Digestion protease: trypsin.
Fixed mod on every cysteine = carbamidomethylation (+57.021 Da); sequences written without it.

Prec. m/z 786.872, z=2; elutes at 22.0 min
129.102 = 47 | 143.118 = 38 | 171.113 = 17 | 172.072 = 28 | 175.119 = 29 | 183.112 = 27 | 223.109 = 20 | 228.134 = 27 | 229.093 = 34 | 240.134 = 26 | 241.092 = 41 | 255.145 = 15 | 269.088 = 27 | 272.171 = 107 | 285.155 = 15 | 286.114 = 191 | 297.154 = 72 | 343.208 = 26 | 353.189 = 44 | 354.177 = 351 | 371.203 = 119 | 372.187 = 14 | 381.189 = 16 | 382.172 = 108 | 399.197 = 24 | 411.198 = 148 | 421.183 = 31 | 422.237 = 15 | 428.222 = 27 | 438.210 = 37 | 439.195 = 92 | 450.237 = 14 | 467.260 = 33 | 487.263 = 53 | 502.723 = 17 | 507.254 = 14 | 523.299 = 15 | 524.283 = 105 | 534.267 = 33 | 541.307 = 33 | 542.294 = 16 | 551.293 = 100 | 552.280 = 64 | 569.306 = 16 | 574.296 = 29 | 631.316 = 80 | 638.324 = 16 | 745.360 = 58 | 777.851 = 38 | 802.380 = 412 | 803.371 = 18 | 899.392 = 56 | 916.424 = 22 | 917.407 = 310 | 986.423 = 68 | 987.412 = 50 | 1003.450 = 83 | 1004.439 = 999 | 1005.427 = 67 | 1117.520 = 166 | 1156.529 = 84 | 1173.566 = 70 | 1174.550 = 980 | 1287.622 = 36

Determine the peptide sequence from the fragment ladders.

The precursor sits at m/z 786.872 with charge 2+, so the neutral mass is 1571.729 Da.

Here is the y series, read from the C-terminus and starting from water plus a proton (19.018):
y1 175.119: +156.101 = R
y2 272.171: +97.052 = P
y3 343.208: +71.037 = A
y5 487.263: +144.055 = a gap (could be G + S, in either order)
y6 574.296: +87.033 = S
y7 631.316: +57.020 = G
y8 745.360: +114.044 = N
y9 802.380: +57.020 = G
y10 917.407: +115.027 = possibly D
y11 1004.439: +87.032 = S
y12 1117.520: +113.081 = L/I
y13 1174.550: +57.030 = G
y14 1287.622: +113.072 = L/I
From the last y ion to the whole peptide (MH+): 285.11 = an unassigned stretch

b series (read from the N-terminus; start 1.007, a proton):
b 229.093: +228.086 = a gap (could be M + P, or N + N, in either order)
b 286.114: +57.021 = G
b 399.197: +113.083 = L/I
b 569.306: +170.109 = a gap (could be A + V, or G + L/I, in either order)

That gives [228.086 Da]GLGLS[115.027 Da]GNGS[144.055 Da]APR; these steps do not settle the rest. Read L as L or I.

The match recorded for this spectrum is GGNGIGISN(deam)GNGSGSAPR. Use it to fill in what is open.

The gap of 228.086 is GGN, calculated 228.086.
The gap of 115.027 is N(deam), calculated 115.027.
The gap of 144.055 is GS, calculated 144.053.
Peptide mass: 1571.729 Da (calculated).

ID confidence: near certain
What each peak is:
mz,ion
143.12,internal-GI-CO
171.11,internal-GI
172.07,internal-GN
175.12,y1
228.13,internal-GIG
229.09,b3
255.15,y2-NH3
269.09,b4-NH3
272.17,y2
285.16,internal-NGI
286.11,b4
343.21,y3
371.20,a5
381.19,b5-H2O
382.17,b5-NH3
399.20,b5
438.21,b6-H2O
439.20,b6-NH3
487.26,y5
502.72,y11 2+
541.31,a7
551.29,b7-H2O
552.28,b7-NH3
569.31,b7
574.30,y6
631.32,y7
638.32,b8-H2O
745.36,y8
802.38,y9
899.39,y10-H2O
917.41,y10
986.42,y11-H2O
987.41,y11-NH3
1004.44,y11
1117.52,y12
1156.53,y13-H2O
1174.55,y13
1287.62,y14